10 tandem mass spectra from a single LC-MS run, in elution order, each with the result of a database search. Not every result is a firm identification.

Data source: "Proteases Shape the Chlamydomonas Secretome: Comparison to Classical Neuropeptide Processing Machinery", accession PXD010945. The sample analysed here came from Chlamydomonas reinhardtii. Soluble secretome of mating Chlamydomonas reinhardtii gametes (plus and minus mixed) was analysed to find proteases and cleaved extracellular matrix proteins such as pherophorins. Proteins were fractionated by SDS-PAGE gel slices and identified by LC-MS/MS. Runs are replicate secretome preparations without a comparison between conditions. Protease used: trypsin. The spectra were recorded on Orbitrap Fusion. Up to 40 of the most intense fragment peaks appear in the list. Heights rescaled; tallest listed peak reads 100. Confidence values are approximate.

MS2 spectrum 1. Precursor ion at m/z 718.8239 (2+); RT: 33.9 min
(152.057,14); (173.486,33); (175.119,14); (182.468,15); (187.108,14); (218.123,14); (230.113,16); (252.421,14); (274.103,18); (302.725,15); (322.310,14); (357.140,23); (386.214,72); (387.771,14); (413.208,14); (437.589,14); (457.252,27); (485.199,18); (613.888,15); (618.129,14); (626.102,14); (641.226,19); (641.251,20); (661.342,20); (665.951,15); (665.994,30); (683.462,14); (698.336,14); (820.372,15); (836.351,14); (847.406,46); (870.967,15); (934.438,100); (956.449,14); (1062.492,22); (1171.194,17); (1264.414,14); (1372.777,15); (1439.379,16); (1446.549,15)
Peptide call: unassigned

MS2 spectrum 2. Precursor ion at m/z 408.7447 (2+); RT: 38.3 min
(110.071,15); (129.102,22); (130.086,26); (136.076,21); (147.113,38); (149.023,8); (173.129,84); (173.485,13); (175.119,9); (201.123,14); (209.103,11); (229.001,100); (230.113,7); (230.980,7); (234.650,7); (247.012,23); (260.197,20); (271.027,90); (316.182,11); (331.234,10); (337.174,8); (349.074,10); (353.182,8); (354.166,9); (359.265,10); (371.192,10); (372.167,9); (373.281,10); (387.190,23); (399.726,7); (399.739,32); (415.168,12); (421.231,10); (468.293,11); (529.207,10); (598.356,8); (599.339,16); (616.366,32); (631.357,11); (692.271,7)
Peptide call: SLADVALK
P(correct): 85%
Formula: C36H65N9O12
Explained peaks:
(110.071,15) [unknown]; (129.102,22) [y1-H2O]; (130.086,26) [y1-NH3]; (136.076,21) [unknown]; (147.113,38) [y1]; (149.023,8) [unknown]; (173.129,84) [a2]; (173.485,13) [unknown]; (175.119,9) [unknown]; (201.123,14) [b2]; (209.103,11) [unknown]; (229.001,100) [unknown]; (230.113,7) [unknown]; (230.980,7) [unknown]; (234.650,7) [unknown]; (247.012,23) [unknown]; (260.197,20) [y2]; (271.027,90) [unknown]; (316.182,11) [unknown]; (331.234,10) [y3]; (337.174,8) [unknown]; (349.074,10) [unknown]; (353.182,8) [unknown]; (354.166,9) [unknown]; (359.265,10) [unknown]; (371.192,10) [unknown]; (372.167,9) [unknown]; (373.281,10) [unknown]; (387.190,23) [b4]; (399.726,7) [unknown]; (399.739,32) [parent-H2O++]; (415.168,12) [unknown]; (421.231,10) [unknown]; (468.293,11) [unknown]; (529.207,10) [unknown]; (598.356,8) [y6-H2O]; (599.339,16) [y6-NH3]; (616.366,32) [y6]; (631.357,11) [unknown]; (692.271,7) [unknown]

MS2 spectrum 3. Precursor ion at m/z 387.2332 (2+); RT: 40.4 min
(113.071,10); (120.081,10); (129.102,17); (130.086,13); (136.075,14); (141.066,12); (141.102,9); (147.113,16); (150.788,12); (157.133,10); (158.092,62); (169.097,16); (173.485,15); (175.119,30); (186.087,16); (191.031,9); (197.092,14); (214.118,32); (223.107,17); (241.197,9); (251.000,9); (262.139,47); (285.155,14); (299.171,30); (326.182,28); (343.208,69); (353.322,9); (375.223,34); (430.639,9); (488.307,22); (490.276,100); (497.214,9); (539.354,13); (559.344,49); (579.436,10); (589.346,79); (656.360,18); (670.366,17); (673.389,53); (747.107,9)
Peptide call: unidentified

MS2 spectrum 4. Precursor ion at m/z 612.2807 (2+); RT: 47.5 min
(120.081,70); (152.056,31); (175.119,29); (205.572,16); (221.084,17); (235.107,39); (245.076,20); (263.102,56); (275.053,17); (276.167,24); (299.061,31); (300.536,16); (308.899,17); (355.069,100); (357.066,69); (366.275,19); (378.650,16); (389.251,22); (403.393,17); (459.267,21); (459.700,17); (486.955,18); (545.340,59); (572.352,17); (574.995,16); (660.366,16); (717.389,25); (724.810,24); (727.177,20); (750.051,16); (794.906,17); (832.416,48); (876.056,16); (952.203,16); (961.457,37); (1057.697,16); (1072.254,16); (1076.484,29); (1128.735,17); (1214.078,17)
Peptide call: no peptide assigned

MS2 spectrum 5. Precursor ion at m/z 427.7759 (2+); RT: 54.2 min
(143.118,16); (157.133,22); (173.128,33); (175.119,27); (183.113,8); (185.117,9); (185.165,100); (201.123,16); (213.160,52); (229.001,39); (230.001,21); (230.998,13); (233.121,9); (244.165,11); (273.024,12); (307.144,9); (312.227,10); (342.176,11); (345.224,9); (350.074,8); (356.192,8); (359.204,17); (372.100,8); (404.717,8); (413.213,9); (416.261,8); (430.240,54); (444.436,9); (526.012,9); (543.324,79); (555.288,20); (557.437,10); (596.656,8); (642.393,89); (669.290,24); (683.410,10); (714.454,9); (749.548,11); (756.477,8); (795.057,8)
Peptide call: VLVIAPSR
P(correct): 90%
Formula: C39H71N11O10
Explained peaks:
(143.118,16) [unknown]; (157.133,22) [unknown]; (173.128,33) [unknown]; (175.119,27) [y1]; (183.113,8) [unknown]; (185.117,9) [unknown]; (185.165,100) [a2]; (201.123,16) [unknown]; (213.160,52) [b2]; (229.001,39) [unknown]; (230.001,21) [unknown]; (230.998,13) [unknown]; (233.121,9) [unknown]; (244.165,11) [unknown]; (273.024,12) [unknown]; (307.144,9) [unknown]; (312.227,10) [b3]; (342.176,11) [y3-NH3]; (345.224,9) [unknown]; (350.074,8) [unknown]; (356.192,8) [unknown]; (359.204,17) [y3]; (372.100,8) [unknown]; (404.717,8) [unknown]; (413.213,9) [y4-NH3]; (416.261,8) [unknown]; (430.240,54) [y4]; (444.436,9) [unknown]; (526.012,9) [unknown]; (543.324,79) [y5]; (555.288,20) [unknown]; (557.437,10) [unknown]; (596.656,8) [unknown]; (642.393,89) [y6]; (669.290,24) [unknown]; (683.410,10) [unknown]; (714.454,9) [unknown]; (749.548,11) [unknown]; (756.477,8) [unknown]; (795.057,8) [unknown]

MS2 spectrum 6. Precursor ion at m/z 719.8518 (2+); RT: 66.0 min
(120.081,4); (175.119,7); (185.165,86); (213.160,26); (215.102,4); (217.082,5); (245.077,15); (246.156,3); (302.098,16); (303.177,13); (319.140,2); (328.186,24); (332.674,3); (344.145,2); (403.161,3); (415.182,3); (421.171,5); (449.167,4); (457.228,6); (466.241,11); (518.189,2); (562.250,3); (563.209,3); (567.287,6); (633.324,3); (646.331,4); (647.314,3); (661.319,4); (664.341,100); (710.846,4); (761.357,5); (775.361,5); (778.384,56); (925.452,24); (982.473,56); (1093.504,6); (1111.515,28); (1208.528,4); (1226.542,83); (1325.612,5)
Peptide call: no peptide assigned

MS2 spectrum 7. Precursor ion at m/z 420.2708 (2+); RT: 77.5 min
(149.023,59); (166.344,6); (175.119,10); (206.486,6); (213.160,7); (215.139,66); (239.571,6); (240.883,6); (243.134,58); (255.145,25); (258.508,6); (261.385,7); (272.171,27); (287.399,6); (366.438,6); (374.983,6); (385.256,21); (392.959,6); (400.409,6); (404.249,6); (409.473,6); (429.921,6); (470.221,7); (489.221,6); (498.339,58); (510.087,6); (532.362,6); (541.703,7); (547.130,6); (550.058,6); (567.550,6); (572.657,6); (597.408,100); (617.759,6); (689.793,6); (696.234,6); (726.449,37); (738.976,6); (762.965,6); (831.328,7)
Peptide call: LEVLLPR
P(correct): 98%
Formula: C39H70N10O10
Explained peaks:
(149.023,59) [unknown]; (166.344,6) [unknown]; (175.119,10) [y1]; (206.486,6) [unknown]; (213.160,7) [internal-VL]; (215.139,66) [a2]; (239.571,6) [unknown]; (240.883,6) [unknown]; (243.134,58) [b2]; (255.145,25) [y2-NH3]; (258.508,6) [unknown]; (261.385,7) [unknown]; (272.171,27) [y2]; (287.399,6) [unknown]; (366.438,6) [unknown]; (374.983,6) [unknown]; (385.256,21) [y3]; (392.959,6) [unknown]; (400.409,6) [unknown]; (404.249,6) [unknown]; (409.473,6) [unknown]; (429.921,6) [unknown]; (470.221,7) [unknown]; (489.221,6) [unknown]; (498.339,58) [y4]; (510.087,6) [unknown]; (532.362,6) [unknown]; (541.703,7) [unknown]; (547.130,6) [unknown]; (550.058,6) [unknown]; (567.550,6) [unknown]; (572.657,6) [unknown]; (597.408,100) [y5]; (617.759,6) [unknown]; (689.793,6) [unknown]; (696.234,6) [unknown]; (726.449,37) [y6]; (738.976,6) [unknown]; (762.965,6) [unknown]; (831.328,7) [unknown]

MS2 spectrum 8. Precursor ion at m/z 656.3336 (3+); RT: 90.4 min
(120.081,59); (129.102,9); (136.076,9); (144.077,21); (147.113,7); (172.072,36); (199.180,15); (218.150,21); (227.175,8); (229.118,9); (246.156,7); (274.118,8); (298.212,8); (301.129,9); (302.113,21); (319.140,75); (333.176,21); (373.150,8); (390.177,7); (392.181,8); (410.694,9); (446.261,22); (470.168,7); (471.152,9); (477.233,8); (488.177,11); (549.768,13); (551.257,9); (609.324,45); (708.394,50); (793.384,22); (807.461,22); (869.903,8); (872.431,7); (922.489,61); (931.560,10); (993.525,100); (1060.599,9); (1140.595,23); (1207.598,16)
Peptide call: unknown

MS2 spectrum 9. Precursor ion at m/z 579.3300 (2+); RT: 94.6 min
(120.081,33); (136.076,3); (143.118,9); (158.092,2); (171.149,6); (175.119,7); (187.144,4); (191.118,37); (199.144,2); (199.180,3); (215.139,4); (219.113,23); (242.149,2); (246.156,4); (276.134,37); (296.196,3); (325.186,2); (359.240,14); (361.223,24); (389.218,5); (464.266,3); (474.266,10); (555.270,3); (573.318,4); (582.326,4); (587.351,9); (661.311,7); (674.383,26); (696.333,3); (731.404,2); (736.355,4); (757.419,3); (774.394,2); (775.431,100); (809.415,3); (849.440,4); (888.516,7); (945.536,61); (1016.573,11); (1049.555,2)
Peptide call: unknown

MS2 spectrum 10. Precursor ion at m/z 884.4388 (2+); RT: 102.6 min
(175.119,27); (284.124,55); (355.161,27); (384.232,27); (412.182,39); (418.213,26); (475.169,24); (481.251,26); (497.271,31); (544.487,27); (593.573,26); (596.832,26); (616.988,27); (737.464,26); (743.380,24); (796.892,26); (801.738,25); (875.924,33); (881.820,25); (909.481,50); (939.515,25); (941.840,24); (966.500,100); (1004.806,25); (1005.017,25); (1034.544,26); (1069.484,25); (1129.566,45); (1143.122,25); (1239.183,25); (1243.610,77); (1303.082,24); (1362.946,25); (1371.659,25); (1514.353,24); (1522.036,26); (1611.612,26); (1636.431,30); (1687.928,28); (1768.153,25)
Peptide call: unknown